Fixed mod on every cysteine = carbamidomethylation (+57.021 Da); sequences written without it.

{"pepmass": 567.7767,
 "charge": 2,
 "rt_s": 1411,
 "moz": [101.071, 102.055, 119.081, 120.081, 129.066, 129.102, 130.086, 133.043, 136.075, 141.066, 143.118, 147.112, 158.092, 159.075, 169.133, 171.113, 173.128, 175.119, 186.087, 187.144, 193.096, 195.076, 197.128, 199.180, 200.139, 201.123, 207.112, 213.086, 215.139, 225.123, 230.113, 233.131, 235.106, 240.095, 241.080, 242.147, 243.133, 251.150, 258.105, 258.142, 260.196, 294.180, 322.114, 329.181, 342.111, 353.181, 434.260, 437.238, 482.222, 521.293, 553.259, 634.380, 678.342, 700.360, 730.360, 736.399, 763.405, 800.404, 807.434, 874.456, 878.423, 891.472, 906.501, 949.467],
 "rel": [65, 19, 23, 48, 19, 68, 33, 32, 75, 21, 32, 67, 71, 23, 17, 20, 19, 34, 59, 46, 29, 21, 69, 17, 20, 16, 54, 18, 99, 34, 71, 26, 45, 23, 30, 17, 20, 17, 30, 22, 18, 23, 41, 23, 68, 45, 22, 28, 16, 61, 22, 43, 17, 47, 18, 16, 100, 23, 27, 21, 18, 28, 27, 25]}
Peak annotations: 120.081 [immonium F], 129.102 [y1-H2O], 130.086 [y1-NH3], 147.112 [y1], 158.092 [a2], 186.087 [b2], 240.095 [b3-NH3], 258.105 [int(AAD)], 258.142 [int(ISG)], 294.180 [y2], 553.259 [y5], 878.423 [y8], 949.467 [y9]
ID: NAADPISGDFK
Estimated probability: 99%
Cleavages seen: 5 of 10
Organism: Homo sapiens
Measured neutral mass: 1133.539 Da
Order not shown by the fragments: N1-A2, D4-I6, S7-D9

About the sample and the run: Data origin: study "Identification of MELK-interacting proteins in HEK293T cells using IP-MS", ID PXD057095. This sample is of Homo sapiens origin. Experimental condition: strain: HEK293T; material: cell lysate; extract: anti-FLAG immunoprecipitate, 3×FLAG peptide eluate; time: 48 h after transfection. The digest was prepared with trypsin. How were the spectra acquired? On Q Exactive HF, using HCD.